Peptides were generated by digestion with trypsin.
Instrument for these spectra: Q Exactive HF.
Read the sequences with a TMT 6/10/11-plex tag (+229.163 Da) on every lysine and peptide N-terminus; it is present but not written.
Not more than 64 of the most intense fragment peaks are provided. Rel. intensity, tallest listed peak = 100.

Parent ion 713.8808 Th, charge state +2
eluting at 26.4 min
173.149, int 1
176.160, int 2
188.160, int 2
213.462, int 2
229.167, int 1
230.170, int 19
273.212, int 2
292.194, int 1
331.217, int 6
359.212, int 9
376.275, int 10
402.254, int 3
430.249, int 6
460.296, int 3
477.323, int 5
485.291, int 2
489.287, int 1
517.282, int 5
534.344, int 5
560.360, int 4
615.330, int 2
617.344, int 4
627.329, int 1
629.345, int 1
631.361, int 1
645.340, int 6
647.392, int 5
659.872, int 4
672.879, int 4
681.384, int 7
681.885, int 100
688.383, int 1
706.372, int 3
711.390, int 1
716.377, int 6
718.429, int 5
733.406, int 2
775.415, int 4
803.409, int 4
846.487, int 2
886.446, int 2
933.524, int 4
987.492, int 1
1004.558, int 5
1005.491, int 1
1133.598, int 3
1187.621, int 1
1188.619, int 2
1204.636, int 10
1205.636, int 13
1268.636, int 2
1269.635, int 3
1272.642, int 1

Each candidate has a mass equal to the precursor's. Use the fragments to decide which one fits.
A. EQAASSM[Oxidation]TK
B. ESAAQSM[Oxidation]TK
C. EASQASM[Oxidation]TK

Choose C, EASQASM[Oxidation]TK. The counts of b and y ions that match are 7 for A, 7 for B and 9 for C.

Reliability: 0.99
Fragment annotation: intact tag = 230.170 | a1+ = 331.217 | b1+ = 359.212 | y1+ = 376.275 | a2+ = 402.254 | b2+ = 430.249 | y2-NH3+ = 460.296 | y2+ = 477.323 | a3+ = 489.287 | b3+ = 517.282 | y3-CH4SO+ = 560.360 | a4+ = 617.344 | b4-H2O+ = 627.329 | b4+ = 645.340 | y4-CH4SO+ = 647.392 | prec-CH4SO++ = 681.885 | a5+ = 688.383 | y4+ = 711.390 | b5+ = 716.377 | y5-CH4SO+ = 718.429 | a6+ = 775.415 | b6+ = 803.409 | y6-CH4SO+ = 846.487 | b7-CH4SO+ = 886.446 | y7-CH4SO+ = 933.524 | b8-CH4SO+ = 987.492 | y8-CH4SO+ = 1004.558